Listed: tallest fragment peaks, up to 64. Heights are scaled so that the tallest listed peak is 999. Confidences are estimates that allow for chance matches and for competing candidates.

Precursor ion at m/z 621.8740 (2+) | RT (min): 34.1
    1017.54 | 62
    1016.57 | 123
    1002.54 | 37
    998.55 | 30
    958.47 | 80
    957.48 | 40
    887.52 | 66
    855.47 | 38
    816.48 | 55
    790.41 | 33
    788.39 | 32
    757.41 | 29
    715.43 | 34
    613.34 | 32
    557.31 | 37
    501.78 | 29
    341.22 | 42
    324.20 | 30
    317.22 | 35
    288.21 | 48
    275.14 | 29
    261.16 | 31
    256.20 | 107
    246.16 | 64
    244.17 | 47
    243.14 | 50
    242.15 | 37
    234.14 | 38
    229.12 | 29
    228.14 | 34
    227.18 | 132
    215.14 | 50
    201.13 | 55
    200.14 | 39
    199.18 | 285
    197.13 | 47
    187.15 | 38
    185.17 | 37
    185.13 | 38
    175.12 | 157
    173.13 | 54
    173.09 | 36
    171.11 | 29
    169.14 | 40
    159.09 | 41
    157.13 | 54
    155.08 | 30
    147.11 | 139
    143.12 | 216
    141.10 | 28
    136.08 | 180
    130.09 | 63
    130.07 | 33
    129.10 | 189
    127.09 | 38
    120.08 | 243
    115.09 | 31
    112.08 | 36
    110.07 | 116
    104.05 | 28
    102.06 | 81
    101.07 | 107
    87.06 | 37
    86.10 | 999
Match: LLEATELK[+27.9949]GIK - 0.90
Elemental formula: C56H99N13O18; Calculated mass: 1241.7231 Da; Precursor error: +8.3 ppm; Intensity explained: 44%; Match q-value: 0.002; Source protein: Spectrin alpha chain, non-erythrocytic 1 (SPTAN1, Q13813); Residues: 663-673; Organism: Homo sapiens; Order not fixed by the main ion series: E6-K8, G9-I10
Interpreted peaks: 86.10: L/I immonium | 102.06: E immonium | 129.10: y_1-H2O | 130.09: y_1-NH3 | 147.11: y_1 | 199.18: a_2 | 227.18: b_2 | 317.22: y_3 | 715.43: y_6 | 816.48: y_7 | 887.52: y_8 | 998.55: y_9-H2O | 1016.57: y_9

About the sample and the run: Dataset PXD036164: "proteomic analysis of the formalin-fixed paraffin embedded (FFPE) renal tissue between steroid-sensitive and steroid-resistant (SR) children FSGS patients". This sample is of Homo sapiens origin. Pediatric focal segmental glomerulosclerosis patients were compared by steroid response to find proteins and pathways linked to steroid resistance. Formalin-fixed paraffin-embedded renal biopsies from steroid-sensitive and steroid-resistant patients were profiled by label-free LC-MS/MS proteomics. The peptides result from digestion with trypsin. Precursors were fragmented using HCD; instrument: Q Exactive HF.